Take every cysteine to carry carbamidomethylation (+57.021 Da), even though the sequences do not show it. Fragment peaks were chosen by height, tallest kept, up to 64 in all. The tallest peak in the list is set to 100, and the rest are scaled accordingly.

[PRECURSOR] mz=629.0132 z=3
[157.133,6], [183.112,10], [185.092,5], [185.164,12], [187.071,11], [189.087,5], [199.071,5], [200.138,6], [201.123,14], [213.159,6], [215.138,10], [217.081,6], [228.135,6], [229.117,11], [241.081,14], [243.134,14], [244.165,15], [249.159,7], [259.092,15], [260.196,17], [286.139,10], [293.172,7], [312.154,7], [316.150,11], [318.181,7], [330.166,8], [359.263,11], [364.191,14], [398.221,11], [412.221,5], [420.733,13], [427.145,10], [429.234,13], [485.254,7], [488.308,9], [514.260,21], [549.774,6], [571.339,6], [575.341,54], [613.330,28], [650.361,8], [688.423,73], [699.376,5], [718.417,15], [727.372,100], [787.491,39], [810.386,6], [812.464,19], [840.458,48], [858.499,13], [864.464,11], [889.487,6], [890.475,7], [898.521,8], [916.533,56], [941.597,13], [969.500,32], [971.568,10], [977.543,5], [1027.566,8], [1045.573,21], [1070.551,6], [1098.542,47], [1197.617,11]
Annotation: 260.20 [y2] | 359.26 [y3] | 488.31 [y4] | 575.34 [y5] | 688.42 [y6] | 787.49 [y7] | 916.53 [y8] | 1045.57 [y9] | 514.26 [b4] | 613.33 [b5] | 727.37 [b6] | 364.19 [b6 2+] | 840.46 [b7] | 420.73 [b7 2+] | 969.50 [b8] | 485.25 [b8 2+] | 1098.54 [b9] | 549.77 [b9 2+] | 1197.62 [b10] | 898.52 [y8-H2O] | 1027.57 [y9-H2O] | 412.22 [b7-NH3 2+] | 699.38 [a6] | 812.46 [a7] | 1070.55 [a9] | 183.11 [internal-LS-H2O] | 185.16 [internal-VL-CO] | 189.09 [internal-SE-CO] | 199.07 [internal-SE-H2O] | 200.14 [internal-NL-CO] | 201.12 [internal-LS] | 213.16 [internal-VL] | 215.14 [internal-LE-CO] | 217.08 [internal-SE] | 228.14 [internal-NL] | 229.12 [internal-EV] | 241.08 [internal-EE-H2O] | 243.13 [internal-LE] | 259.09 [internal-EE] | 312.15 [internal-LSE-H2O] | 316.15 [internal-SEV] | 330.17 [internal-LSE] | 429.23 [internal-EVLS]
Top hit: VREEVNLEEVLSEVLK (very strong, 99%)
Calculated mass: 1884.0204 Da
Error: -1.4 ppm
Bonds covered: 11 of 15
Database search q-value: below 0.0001
From protein: histidine kinase (hksP2, O66656)
Protein's organism: Aquifex aeolicus
Order not fixed by the main ion series: V1-E4, L15-K16

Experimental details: Origin (species): Aquifex aeolicus. Recorded for this sample: strain: VF5; material: cells; medium: SME mineral medium with thiosulfate under H2/CO2; time: late exponential phase; extract: total protein extract (5% SDS), S-Trap digestion. Proteins were cut into peptides with trypsin. The measurements used Q Exactive as the mass spectrometer and HCD for fragmentation.